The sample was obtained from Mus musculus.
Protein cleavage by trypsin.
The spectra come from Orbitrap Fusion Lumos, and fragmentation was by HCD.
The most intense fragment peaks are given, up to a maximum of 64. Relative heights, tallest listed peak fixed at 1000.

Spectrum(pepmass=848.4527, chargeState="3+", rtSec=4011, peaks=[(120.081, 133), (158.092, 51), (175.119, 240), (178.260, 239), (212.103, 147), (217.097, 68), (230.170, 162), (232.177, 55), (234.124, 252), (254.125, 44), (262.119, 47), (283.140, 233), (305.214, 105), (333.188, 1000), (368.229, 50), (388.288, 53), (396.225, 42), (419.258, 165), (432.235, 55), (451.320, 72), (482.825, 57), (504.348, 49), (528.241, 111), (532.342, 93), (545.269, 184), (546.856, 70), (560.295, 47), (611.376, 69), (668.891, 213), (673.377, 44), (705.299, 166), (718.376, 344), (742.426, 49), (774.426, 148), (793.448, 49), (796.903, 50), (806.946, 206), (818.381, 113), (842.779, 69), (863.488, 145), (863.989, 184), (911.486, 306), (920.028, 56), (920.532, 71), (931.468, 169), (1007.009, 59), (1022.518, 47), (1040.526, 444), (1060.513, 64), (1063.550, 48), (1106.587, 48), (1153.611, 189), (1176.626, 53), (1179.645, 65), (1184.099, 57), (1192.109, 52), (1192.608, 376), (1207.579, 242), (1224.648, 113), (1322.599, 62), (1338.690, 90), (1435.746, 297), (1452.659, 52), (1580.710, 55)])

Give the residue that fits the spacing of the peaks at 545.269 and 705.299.
Between the peaks lies a gap of 160.030, matching cysteine (C) with carbamidomethylation, for which the residue mass is 160.031.

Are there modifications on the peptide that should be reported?
Yes, list a TMTpro tag on the N-terminus, a TMTpro tag on K3 and carbamidomethylation on C11.

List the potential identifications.
1) (tmtpro)-NLK(tmtpro)QEDFELLC(cam)PDGTR: 99%

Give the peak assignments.
y1 +R	175.12
y3 +GT	333.19
y5 +PD	545.27
y6 +C(cam)	705.30
y7 +L	818.38
y8 +L	931.47
y9 +E	1060.51
y10 +F	1207.58
y11 +D	1322.60
b1 +(tmtpro)-N	419.26
b2 +L	532.34
b3++ +K(tmtpro)	482.83
b4++ +Q	546.86
b5++ +E	611.38
b6++ +D	668.89
b7++ +F	742.43
b8++ +E	806.95
b9++ +L	863.49
b10++ +L	920.03
y1-NH3	158.09
y5-NH3	528.24
a2	504.35
prec-NH3+++	842.78
imm. F	120.08
tag ion	305.21
b9++ iso1	863.99
b10++ iso1	920.53

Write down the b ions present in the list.
b1, b2, b3, b4, b5, b6, b7, b8, b9 and b10.

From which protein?
Serotransferrin (Tf, Q921I1), residues 573 to 588; number of other genes with the same peptide: 1.